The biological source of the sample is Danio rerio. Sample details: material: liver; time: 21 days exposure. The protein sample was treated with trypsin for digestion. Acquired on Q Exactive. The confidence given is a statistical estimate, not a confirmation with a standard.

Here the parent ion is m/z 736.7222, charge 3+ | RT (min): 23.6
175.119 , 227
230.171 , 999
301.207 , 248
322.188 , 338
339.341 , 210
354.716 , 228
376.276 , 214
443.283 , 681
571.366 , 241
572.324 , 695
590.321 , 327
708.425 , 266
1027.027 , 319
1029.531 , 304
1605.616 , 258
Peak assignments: y1 at 175.119; y2 at 322.188; y7(2+) at 590.321; b1 at 301.207; b3 at 443.283; b4 at 572.324; whole tag at 230.171
Match: (tmt)-AAAEQLTDEQK(tmt)NEFR (prob. 90%)
Modified residues: a TMT 6/10/11-plex tag on the N-terminus and a TMT 6/10/11-plex tag on K11
Elemental formula: C89[13C]8H156N24[15N]2O32
Calculated monoisotopic mass: 2207.1588 Da
Error: -6.4 ppm
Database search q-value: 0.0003
Protein match: Troponin C, slow skeletal and cardiac muscles (tnnc1a, Q800V7)
Protein positions: 7-21
Order not fixed by the main ion series: Q5-D8, E9-E13